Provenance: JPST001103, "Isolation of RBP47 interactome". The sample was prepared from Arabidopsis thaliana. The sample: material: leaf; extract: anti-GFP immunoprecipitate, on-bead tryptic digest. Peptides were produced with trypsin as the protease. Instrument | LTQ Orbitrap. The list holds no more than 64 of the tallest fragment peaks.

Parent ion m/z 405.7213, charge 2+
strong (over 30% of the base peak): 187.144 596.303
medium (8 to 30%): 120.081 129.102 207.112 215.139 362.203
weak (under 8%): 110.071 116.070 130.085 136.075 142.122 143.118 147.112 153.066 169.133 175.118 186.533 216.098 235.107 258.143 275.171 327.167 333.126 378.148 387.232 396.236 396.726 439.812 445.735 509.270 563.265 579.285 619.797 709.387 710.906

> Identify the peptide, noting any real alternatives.
* TLSFSQK - 0.99

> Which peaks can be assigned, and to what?
m/z 187.144: a2
m/z 596.303: y5
m/z 362.203: y3
m/z 207.112: internal SF-28
m/z 129.102: y1-18
m/z 120.081: F immonium
m/z 215.139: b2
m/z 509.270: y4
m/z 130.085: y1-17
m/z 147.112: y1
m/z 709.387: y6
m/z 275.171: y2
m/z 235.107: internal SF
m/z 258.143: y2-17
m/z 216.098: internal SQ